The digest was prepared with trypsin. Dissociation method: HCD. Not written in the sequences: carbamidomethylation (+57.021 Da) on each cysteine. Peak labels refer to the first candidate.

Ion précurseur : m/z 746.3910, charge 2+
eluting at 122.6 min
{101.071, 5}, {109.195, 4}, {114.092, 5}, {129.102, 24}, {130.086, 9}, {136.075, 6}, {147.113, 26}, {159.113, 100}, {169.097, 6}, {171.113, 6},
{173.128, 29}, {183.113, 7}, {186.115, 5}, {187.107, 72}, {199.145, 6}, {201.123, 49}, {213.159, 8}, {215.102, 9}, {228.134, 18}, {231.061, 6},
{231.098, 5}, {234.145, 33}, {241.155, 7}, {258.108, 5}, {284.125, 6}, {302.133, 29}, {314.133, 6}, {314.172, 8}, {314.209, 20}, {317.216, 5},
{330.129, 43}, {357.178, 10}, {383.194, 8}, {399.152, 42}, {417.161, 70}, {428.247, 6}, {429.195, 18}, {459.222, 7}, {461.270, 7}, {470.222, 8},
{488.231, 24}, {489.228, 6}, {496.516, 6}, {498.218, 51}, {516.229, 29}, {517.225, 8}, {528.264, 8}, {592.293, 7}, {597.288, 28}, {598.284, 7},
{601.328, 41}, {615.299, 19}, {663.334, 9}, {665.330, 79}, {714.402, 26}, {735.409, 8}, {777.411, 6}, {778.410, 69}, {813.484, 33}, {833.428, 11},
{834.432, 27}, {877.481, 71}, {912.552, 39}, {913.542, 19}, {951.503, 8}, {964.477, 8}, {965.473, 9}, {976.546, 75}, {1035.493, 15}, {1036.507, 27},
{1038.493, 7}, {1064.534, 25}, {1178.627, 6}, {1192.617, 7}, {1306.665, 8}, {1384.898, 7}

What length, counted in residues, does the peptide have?
Peptide length = 14 residues.

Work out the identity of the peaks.
* 147.113 = y1+
* 234.145 = y2+
* 461.270 = y4+
* 665.330 = y6+
* 778.410 = y7+
* 877.481 = y8+
* 976.546 = y9+
* 187.107 = b2+
* 302.133 = b3+
* 417.161 = b4+
* 516.229 = b5+
* 615.299 = b6+
* 129.102 = y1-H2O+
* 130.086 = y1-NH3+
* 601.328 = y6-CH4SO+
* 813.484 = y8-CH4SO+
* 912.552 = y9-CH4SO+
* 169.097 = b2-H2O+
* 284.125 = b3-H2O+
* 399.152 = b4-H2O+
* 498.218 = b5-H2O+
* 597.288 = b6-H2O+
* 159.113 = a2+
* 488.231 = a5+
* 171.113 = internal-LG
* 173.128 = internal-LS-CO
* 183.113 = internal-LS-H2O
* 199.145 = internal-VV
* 201.123 = internal-LS
* 213.159 = internal-VL
* 215.102 = internal-VD
* 228.134 = internal-NL
* 231.061 = internal-DD
* 314.172 = internal-DVV
* 330.129 = internal-VDD
* 429.195 = internal-VDDV

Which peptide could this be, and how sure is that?
SVDDVVVLGM(+15.99)NLSK (prob. 99%)

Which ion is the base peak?
The signal at m/z 159.113 corresponds to a2+, namely the first 2 residues (SV), charge 1+, minus CO.

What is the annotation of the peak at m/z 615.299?
m/z 615.299 is assigned as b6+, that is, the first 6 residues (SVDDVV), charge 1+.

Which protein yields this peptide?
Adenosine 3'-phospho 5'-phosphosulfate transporter 2 (SLC35B3, Q9H1N7), residues 61 to 74.

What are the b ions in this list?
b2, b3, b4, b5 and b6.